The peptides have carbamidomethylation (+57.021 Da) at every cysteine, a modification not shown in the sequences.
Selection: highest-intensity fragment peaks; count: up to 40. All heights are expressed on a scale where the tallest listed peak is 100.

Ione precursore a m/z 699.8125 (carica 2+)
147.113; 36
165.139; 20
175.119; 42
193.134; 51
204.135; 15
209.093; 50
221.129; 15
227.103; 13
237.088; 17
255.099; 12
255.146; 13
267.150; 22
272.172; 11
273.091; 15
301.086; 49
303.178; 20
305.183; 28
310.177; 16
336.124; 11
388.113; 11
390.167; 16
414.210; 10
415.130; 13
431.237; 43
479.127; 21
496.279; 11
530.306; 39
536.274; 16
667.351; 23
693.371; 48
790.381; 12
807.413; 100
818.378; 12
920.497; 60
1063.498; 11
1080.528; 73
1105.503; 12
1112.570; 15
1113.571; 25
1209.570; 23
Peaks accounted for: 175.119 = y1, 303.178 = y2, 431.237 = y3, 530.306 = y4, 693.371 = y5, 807.413 = y6, 920.497 = y7, 1080.528 = y8, 1209.570 = y9, 479.127 = b3, 414.210 = y3-NH3, 790.381 = y6-NH3, 1063.498 = y8-NH3, 255.099 = b2-CH4SO, 301.086 = b2-H2O, 415.130 = b3-CH4SO
Best candidate: (+42.01)-M(+15.99)ECLNYVQQR
Probability: 90%
Modifications: acetylation on the N-terminus and oxidation on M1
Mass error: +2.6 ppm
Explained intensity: 55%
Backbone bonds with an ion: 9 of 9
From protein: Transferrin (692564, O97158)

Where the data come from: The sample was obtained from Bombyx mori. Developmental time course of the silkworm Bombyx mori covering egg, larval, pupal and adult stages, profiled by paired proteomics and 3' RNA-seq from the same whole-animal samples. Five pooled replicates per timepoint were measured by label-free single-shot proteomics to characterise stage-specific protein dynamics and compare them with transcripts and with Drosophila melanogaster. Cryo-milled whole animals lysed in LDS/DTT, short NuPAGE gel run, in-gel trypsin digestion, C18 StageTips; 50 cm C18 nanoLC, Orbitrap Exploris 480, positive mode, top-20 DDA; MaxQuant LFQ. Sample conditions: material: whole animal; time: pupa, day 3 post-pupation; stage: pupa. Digest: trypsin. The spectra come from Orbitrap Exploris 480, and fragmentation was by HCD.